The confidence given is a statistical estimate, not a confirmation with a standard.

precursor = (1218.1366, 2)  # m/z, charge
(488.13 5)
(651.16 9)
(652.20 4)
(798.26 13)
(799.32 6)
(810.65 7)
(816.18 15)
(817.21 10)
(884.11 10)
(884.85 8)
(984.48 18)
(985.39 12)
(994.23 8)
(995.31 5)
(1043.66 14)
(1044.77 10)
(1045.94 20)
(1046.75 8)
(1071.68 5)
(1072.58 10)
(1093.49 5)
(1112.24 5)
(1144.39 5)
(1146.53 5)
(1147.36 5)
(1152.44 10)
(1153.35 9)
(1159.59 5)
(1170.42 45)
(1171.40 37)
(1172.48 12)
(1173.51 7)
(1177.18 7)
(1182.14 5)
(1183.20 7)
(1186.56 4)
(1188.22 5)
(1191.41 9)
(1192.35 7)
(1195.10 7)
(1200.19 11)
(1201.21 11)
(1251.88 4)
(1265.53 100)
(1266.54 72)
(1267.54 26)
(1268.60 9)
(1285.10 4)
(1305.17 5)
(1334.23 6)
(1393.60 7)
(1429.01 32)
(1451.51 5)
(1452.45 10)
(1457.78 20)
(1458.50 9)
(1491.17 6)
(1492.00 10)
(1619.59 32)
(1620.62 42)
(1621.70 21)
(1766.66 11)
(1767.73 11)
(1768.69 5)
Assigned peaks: [(984.48, "y10"), (1265.53, "y13 +PPS"), (1393.60, "y14 +Q"), (1619.59, "y16 +PE"), (1766.66, "y17 +F"), (884.11, "y17(2+)"), (994.23, "y19(2+) +GY"), (1043.66, "y20(2+) +V"), (816.18, "b7"), (1170.42, "b10 +PEQ"), (1451.51, "b13 +PPS"), (488.13, "b5-H2O"), (651.16, "b6-H2O"), (798.26, "b7-H2O"), (1152.44, "b10-H2O"), (652.20, "b6-H2O isotope"), (799.32, "b7-H2O isotope"), (817.21, "b7 isotope"), (985.39, "y10 isotope"), (1171.40, "b10 isotope"), (1266.54, "y13 isotope"), (1767.73, "y17 isotope")]
Matches:
1. SYVVGYFPEQPPSPGSGLLSVVR - 90%
Modified residues: none; Chemical formula: C113H171N27O33; Calculated mass: 2434.2533 Da; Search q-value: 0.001

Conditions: Digestion enzyme: trypsin. Precursors were fragmented using CID. Expect fragment mass errors of up to 0.5 m/z.